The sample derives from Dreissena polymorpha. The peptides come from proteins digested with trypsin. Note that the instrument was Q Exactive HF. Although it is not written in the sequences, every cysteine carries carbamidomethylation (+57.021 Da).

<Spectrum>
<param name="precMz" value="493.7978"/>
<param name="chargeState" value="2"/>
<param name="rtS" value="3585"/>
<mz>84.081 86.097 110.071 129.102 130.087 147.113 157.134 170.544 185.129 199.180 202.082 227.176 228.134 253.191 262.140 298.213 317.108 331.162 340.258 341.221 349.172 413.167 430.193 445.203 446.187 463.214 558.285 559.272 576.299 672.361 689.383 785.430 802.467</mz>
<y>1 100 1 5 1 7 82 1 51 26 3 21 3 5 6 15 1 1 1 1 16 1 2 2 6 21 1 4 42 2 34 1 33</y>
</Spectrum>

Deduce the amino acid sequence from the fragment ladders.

Given a precursor m/z of 493.7978 and a charge of 2+, the neutral mass equals 985.581 Da.

y ladder from the C-terminus, baseline water + proton = 19.018:
y1 147.113: +128.095 = K
y2 262.140: +115.027 = D
y3 349.172: +87.032 = S
y4 463.214: +114.042 = N
y5 576.299: +113.085 = L/I
y6 689.383: +113.084 = L/I
y7 802.467: +113.084 = L/I
Beyond the last y ion, up to the whole peptide (MH+): 184.12 = a gap (could be A + L/I, in either order)

b ions, from the N-terminus, starting at a proton (1.007):
b2 185.129: +184.122 = a gap (could be A + L/I, in either order)
b3 298.213: +113.084 = L/I

Combined: {184.122}LLLNSDK. These steps give only the mass of each gap. L stands for leucine or isoleucine, which have the same mass.

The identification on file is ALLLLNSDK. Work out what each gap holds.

- AL: calculated 184.121, observed 184.122
Total: 985.581 Da calculated, 985.581 Da from the precursor.

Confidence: 0.99
Annotated peaks: K-NH3 immonium at 84.081; L/I immonium at 86.097; y1-H2O at 129.102; y1-NH3 at 130.087; y1 at 147.113; a2 at 157.134; b2 at 185.129; int. LL-CO at 199.180; int. NS at 202.082; int. LL at 227.176; int. LN at 228.134; y2 at 262.140; b3 at 298.213; int. NSD at 317.108; y3-H2O at 331.162; int. LLL at 340.258; int. LLN at 341.221; y3 at 349.172; int. LNSD at 430.193; y4-H2O at 445.203; y4-NH3 at 446.187; y4 at 463.214; y5-H2O at 558.285; y5-NH3 at 559.272; y5 at 576.299; y6-NH3 at 672.361; y6 at 689.383; y7 at 802.467